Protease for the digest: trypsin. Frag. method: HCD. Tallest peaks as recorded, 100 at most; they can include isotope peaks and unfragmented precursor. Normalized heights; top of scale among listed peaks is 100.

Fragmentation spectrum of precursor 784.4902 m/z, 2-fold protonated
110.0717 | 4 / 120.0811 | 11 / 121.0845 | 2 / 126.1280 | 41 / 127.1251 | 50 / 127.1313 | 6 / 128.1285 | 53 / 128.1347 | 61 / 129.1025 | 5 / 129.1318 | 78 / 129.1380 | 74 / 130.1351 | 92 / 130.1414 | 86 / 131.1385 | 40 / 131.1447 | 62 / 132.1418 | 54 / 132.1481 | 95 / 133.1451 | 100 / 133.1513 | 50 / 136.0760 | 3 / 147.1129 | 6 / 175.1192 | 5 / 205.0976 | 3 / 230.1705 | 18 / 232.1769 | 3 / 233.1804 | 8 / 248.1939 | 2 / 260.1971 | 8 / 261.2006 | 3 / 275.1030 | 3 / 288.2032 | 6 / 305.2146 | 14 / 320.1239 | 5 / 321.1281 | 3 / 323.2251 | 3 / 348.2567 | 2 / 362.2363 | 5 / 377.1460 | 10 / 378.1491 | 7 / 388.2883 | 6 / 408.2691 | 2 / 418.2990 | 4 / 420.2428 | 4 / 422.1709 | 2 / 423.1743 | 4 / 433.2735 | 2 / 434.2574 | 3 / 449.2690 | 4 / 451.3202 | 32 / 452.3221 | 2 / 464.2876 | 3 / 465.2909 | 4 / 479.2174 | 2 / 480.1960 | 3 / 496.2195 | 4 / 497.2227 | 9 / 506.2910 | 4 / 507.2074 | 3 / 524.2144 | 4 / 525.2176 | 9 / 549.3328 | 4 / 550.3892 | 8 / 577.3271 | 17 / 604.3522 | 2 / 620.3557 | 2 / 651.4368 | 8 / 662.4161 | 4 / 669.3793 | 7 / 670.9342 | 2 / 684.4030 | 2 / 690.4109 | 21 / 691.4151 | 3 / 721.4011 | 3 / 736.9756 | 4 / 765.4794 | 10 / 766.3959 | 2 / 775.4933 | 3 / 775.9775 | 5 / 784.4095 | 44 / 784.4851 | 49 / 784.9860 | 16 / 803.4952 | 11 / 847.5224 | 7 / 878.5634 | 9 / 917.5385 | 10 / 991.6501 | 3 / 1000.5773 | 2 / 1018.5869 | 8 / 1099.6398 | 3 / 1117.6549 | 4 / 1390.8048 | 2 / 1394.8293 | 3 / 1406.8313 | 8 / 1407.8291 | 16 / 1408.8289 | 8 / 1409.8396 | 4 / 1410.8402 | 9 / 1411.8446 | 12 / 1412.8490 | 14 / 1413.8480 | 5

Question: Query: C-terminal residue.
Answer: Residue: lysine (K).

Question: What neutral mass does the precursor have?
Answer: With 1.00728 as the proton mass, (m/z − 1.00728) × 2 = 1566.966 Da.

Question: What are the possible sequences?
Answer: (tmtpro)-GSGAILNTVK(tmtpro) (near certain, 99%)

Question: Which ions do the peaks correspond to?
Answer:
126.13: tag reporter
127.13: tag reporter
127.13: tag reporter
128.13: tag reporter
128.13: tag reporter
129.13: tag reporter
129.14: tag reporter
130.14: tag reporter
130.14: tag reporter
131.14: tag reporter
131.14: tag reporter
132.14: tag reporter
132.15: tag reporter
133.15: tag reporter
133.15: tag reporter
305.21: intact tag
362.24: b1
449.27: b2
451.32: y1
452.32: y1 isotope
506.29: b3
549.33: a4
550.39: y2
577.33: b4
651.44: y3
662.42: a5
690.41: b5
691.42: b5 isotope
765.48: y4
775.98: precursor-NH3^2
784.49: precursor^2
784.99: precursor^2 isotope
803.50: b6
878.56: y5
917.54: b7
991.65: y6
1000.58: b8-H2O
1018.59: b8
1099.64: b9-H2O
1117.65: b9

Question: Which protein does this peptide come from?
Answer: DENN domain-containing protein 1A (DENND1A, Q8TEH3, Homo sapiens), residues 411 to 420.